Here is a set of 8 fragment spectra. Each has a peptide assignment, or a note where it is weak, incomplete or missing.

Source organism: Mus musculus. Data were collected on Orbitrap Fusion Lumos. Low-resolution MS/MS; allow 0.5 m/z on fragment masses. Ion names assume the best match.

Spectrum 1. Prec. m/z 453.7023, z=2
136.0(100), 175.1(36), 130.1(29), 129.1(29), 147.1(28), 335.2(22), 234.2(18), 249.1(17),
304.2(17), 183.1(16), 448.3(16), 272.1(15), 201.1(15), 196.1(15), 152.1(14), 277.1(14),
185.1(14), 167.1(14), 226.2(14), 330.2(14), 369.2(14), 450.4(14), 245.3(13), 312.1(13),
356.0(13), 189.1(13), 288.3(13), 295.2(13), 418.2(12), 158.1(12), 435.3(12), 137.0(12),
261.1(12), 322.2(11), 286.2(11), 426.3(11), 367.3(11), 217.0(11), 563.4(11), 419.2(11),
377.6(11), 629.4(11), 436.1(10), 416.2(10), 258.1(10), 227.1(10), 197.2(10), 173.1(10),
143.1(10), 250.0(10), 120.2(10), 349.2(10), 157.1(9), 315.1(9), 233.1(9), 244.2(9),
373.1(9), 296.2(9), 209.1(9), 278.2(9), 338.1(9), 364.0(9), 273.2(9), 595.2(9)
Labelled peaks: none
Best match: not identified

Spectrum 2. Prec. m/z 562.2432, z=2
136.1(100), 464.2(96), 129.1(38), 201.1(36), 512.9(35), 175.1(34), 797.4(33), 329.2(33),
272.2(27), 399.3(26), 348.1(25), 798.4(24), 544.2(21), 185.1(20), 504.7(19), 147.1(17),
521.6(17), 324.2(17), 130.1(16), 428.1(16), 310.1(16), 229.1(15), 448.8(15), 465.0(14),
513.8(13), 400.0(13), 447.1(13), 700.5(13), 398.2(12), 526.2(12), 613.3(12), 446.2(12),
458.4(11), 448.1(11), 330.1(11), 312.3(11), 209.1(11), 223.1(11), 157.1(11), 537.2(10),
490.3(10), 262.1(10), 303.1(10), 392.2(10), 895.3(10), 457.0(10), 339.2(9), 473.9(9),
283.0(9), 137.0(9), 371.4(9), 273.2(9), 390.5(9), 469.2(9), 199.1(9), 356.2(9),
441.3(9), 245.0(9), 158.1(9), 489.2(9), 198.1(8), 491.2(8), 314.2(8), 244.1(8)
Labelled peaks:
- 175.1: y1 +R
- 329.2: y3 +PG
- 544.2: y5 +QS
- 356.2: y6^2 +S(+79.97)
- 895.3: y8 +PS
- 229.1: b2 +VE
- 157.1: y1-H2O
- 398.2: y4-H2O
- 526.2: y5-H2O
- 613.3: y6-H3PO4
- 797.4: y8-H3PO4
- 464.2: y9-H3PO4^2
- 201.1: a2
Best match: VEPSS(+79.97)QSPGR
P(correct): 50%
Competing matches: VEPSSQS(+79.97)PGR (confidence 30%); VEPS(+79.97)SQSPGR (confidence 20%)
The doubt is over which residue is modified.
Protein match: ELKS/Rab6-interacting/CAST family member 1 (Erc1, Q99MI1)

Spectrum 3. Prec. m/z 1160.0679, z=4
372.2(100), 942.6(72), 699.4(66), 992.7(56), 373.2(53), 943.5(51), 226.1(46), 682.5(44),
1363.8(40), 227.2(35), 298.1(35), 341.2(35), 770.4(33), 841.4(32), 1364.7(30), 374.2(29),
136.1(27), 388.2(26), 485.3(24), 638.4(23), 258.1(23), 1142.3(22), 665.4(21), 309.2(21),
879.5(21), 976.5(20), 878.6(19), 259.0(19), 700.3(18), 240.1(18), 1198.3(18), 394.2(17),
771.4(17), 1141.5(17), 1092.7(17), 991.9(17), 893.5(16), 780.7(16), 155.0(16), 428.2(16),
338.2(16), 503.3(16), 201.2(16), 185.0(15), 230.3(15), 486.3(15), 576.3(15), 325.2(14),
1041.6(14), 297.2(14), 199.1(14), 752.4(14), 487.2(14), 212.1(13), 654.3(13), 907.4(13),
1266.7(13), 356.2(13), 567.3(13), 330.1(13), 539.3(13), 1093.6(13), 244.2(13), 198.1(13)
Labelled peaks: none
Best match: not identified

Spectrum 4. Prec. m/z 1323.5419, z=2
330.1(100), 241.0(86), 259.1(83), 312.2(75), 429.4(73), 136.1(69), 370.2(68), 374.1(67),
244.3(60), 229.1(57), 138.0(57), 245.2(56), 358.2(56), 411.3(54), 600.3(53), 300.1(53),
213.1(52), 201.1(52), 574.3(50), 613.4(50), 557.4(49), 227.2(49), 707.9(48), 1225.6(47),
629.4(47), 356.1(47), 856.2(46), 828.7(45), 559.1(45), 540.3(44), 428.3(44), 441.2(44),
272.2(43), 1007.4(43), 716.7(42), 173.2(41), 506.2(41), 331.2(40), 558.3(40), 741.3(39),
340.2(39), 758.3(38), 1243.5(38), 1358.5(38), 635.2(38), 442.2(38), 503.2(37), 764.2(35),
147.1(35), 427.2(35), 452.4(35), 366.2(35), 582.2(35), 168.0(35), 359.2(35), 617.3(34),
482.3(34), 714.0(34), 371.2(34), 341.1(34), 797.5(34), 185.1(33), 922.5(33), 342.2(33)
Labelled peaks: none
Best match: not identified

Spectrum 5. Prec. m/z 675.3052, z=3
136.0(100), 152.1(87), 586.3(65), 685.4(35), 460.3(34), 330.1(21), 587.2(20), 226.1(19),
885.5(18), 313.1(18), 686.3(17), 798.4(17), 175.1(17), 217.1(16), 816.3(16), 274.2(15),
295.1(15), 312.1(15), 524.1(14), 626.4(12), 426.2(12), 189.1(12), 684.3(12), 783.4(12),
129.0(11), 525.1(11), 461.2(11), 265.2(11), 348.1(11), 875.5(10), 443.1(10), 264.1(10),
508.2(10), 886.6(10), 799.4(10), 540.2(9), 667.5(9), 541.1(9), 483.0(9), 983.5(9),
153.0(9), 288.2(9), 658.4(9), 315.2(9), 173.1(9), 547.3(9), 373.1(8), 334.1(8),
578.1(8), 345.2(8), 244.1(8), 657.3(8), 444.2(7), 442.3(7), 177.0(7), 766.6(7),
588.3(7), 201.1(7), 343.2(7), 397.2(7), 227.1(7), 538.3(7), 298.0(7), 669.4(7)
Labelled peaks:
- 175.1: y1 +R
- 460.3: y4 +PST
- 684.3: y6 +GS(+79.97)
- 783.4: y7 +V
- 983.5: y9 +SL
- 217.1: b2 +SE
- 274.2: b3 +G
- 373.1: b4 +V
- 816.3: b8
- 442.3: y4-H2O
- 265.2: y5-H3PO4^2
- 586.3: y6-H3PO4
- 685.4: y7-H3PO4
- 343.2: y7-H3PO4^2
- 885.5: y9-H3PO4
- 189.1: a2
- 798.4: y8-H3PO4 or b8-H2O
- 461.2: y4 iso1
- 587.2: y6-H3PO4 iso1
- 686.3: y7-H3PO4 iso1
- 886.6: y9-H3PO4 iso1
Best match: SEGVQDAEPQSLVGS(+79.97)PSTR
P(correct): 60%
Competing matches: SEGVQDAEPQSLVGSPS(+79.97)TR (confidence 25%); SEGVQDAEPQSLVGSPST(+79.97)R (confidence 10%)
The doubt is over which residue is modified.
Protein match: Rho guanine nucleotide exchange factor 12 (Arhgef12, Q8R4H2)

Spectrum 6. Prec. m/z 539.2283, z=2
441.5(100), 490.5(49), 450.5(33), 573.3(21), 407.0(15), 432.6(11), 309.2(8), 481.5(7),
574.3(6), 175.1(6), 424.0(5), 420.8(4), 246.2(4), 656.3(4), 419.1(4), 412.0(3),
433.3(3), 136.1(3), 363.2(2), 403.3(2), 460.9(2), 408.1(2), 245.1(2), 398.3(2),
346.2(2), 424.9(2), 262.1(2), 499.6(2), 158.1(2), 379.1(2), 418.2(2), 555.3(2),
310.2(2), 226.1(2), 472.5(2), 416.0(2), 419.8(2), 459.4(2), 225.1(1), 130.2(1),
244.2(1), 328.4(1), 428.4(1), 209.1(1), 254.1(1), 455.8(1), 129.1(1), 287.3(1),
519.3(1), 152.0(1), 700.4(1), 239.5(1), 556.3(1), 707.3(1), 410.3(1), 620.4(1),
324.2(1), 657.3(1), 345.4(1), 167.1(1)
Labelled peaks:
- 175.1: y1 +R
- 363.2: y3 +TS
- 573.3: y5 +PL
- 245.1: y2-NH3
- 656.3: y6-H3PO4
- 226.1: b2-H3PO4
- 309.2: b5-H3PO4^2
- 403.3: b7-H3PO4^2
- 407.0: b3-H3PO4 or y7-H3PO4^2
- 490.5: precursor-H3PO4^2
- 574.3: y5 iso1
- 657.3: y6-H3PO4 iso1
Best match: S(+79.97)RT(+79.97)PLTSR
P(correct): 99%
Intensity explained: 34% | Protein match: Serine/arginine repetitive matrix protein 2 (Srrm2, Q8BTI8)

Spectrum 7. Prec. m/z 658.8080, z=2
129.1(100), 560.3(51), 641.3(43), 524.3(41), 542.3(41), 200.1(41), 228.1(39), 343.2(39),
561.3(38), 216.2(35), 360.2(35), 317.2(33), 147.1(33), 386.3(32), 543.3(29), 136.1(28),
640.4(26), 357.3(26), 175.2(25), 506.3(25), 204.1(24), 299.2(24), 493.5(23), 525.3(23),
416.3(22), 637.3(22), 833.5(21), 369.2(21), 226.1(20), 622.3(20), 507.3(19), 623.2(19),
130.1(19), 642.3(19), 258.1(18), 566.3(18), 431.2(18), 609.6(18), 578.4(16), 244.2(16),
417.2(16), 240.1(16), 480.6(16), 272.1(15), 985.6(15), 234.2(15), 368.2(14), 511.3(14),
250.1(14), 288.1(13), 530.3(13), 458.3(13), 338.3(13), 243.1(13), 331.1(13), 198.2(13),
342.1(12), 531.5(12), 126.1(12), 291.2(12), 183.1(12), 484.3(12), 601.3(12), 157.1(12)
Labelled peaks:
- 147.1: y1 +K
- 234.2: y2 +S
- 566.3: y6
- 637.3: y7 +A
- 833.5: y9 +PV
- 216.2: b2 +SK
- 317.2: b3 +T
- 484.3: b4 +S(+79.97)
- 129.1: y1-H2O
- 198.2: b2-H2O
- 299.2: b3-H2O
- 386.3: b4-H3PO4
- 985.6: b11-H3PO4
- 493.5: b11-H3PO4^2
- 542.3: b11^2 or y11-H2O^2
Best match: SKTS(+79.97)PVASGSTSK
P(correct): 75%
Competing matches: S(+79.97)KTSPVASGSTSK (confidence 10%); SKT(+79.97)SPVASGSTSK (confidence 10%)
The doubt is over which residue is modified.
Protein match: Centrosomal protein of 170 kDa (Cep170, Q6A065)

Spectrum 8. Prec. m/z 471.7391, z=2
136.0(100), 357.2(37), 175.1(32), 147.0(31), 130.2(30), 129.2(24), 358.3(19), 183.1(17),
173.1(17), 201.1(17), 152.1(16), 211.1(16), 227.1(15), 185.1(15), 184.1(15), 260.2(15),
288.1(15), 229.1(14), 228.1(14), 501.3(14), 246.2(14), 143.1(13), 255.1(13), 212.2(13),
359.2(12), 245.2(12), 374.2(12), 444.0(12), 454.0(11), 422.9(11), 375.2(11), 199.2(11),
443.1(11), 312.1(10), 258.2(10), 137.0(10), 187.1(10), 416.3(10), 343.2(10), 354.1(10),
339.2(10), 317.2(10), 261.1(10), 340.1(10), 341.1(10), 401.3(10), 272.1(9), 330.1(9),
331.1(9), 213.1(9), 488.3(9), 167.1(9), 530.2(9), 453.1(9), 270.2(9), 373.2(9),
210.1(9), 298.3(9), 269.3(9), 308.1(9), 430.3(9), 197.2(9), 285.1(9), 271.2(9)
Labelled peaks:
- 147.0: y1 +K
- 260.2: y2 +I
- 357.2: y3 +P
- 308.1: b3-H2O
- 488.3: b5-H3PO4
Best match: ST(+79.97)GFIPIK
P(correct): 55%
Competing matches: S(+79.97)TGFIPIK (confidence 45%)
The doubt is over which residue is modified.
Protein match: Microtubule-associated protein 1B (Map1b, P14873)